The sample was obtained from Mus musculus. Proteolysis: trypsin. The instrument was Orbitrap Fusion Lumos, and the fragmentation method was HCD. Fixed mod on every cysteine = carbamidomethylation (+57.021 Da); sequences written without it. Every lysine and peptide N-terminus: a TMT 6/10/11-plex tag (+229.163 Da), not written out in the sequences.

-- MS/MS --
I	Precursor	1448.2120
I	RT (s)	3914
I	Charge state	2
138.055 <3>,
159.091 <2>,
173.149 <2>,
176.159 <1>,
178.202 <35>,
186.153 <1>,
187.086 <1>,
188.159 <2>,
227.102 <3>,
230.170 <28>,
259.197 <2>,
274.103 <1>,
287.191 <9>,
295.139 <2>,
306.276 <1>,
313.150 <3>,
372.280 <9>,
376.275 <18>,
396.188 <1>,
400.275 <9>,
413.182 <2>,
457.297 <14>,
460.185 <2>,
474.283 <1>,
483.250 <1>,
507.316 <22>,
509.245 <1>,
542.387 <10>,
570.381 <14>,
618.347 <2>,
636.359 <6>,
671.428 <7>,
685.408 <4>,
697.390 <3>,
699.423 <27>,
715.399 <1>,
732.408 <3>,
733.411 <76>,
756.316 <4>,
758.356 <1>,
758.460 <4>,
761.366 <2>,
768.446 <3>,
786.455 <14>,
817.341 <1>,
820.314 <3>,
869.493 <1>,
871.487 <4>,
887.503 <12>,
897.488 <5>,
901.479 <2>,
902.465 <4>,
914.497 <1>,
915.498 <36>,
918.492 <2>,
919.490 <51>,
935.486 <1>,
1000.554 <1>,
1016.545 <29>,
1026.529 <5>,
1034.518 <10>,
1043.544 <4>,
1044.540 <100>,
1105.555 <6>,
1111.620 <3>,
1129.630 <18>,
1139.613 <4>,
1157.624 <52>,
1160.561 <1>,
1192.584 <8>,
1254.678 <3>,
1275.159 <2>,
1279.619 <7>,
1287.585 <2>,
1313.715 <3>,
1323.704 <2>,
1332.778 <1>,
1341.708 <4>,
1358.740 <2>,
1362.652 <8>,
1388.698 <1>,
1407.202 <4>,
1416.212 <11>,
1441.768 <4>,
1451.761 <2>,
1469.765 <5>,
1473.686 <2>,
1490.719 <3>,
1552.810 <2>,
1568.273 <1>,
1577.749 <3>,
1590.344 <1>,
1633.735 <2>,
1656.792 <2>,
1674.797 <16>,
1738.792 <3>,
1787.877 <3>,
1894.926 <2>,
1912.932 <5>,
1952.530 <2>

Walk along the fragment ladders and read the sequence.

The precursor is at m/z 1448.2120, its charge is 2+, and its neutral mass is 2894.409 Da.

From a start of water plus a proton (19.018), the y ions read from the C-terminal end:
y1 376.275: +357.257 = K(+229.16)
y2 507.316: +131.041 = M
y3 636.359: +129.043 = E
y4 733.411: +97.052 = P
y5 919.490: +186.079 = W
y6 1034.518: +115.028 = D
y7 1105.555: +71.037 = A
y8 1192.584: +87.029 = S
y9 1279.619: +87.035 = S
y(n) 1738.792: +459.173 = an open gap
What is left from the last y ion to MH+: 1156.62 = an open gap

b series, N-terminal end first, starting from the mass of a proton (1.007):
b1 287.191: +286.184 = G with the terminal +229.16
b2 400.275: +113.084 = L/I
b3 457.297: +57.022 = G
b4 570.381: +113.084 = L/I
b5 699.423: +129.042 = E
b6 786.455: +87.032 = S
b7 915.498: +129.043 = E
b8 1044.540: +129.042 = E
b9 1157.624: +113.084 = L/I
b10 1254.678: +97.054 = P
b11 1341.708: +87.030 = S
b12 1469.765: +128.057 = Q

Joining the ladders at b 1469.765 and y 1279.619: 147.04 = M(+15.99)

The matching peptide is GLGLESEELPSQM(ox)SSADWPEMK; 2894.408 Da is its calculated mass. The ladders do not distinguish L from I.

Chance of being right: 99%
Labelled peaks:
1044.540	b8
733.411	y4
1157.624	b9
919.490	y5
915.498	b7
1016.545	a8
230.170	tag ion
699.423	b5
507.316	y2
1129.630	a9
376.275	y1
1674.797	y13-CH4SO
570.381	b4
786.455	b6
457.297	b3
887.503	a7
1416.212	precursor-CH4SO++
542.387	a4
1034.518	y6
287.191	b1
372.280	a2
400.275	b2
1192.584	y8
1362.652	y10-CH4SO
671.428	a5
1279.619	y9
1105.555	y7
636.359	y3
1026.529	b8-H2O
1912.932	b17-CH4SO
897.488	b7-H2O
1469.765	b12
1139.613	b9-H2O
758.460	a6
1341.708	b11
902.465	y5-NH3
1441.768	a12
313.150	internal-PSQ
227.102	internal-PE
1313.715	a11
1490.719	y11-CH4SO
1738.792	y13
1577.749	y12-CH4SO
1254.678	b10
768.446	b6-H2O
1787.877	y14-CH4SO
295.139	internal-PSQ-H2O
1451.761	b12-H2O
1323.704	b11-H2O
618.347	y3-H2O
159.091	Imm-W
1552.810	b13-CH4SO
259.197	a1
901.479	y5-H2O
460.185	internal-PSQM(ox)
413.182	internal-WPE
274.103	internal-SAD
715.399	y4-H2O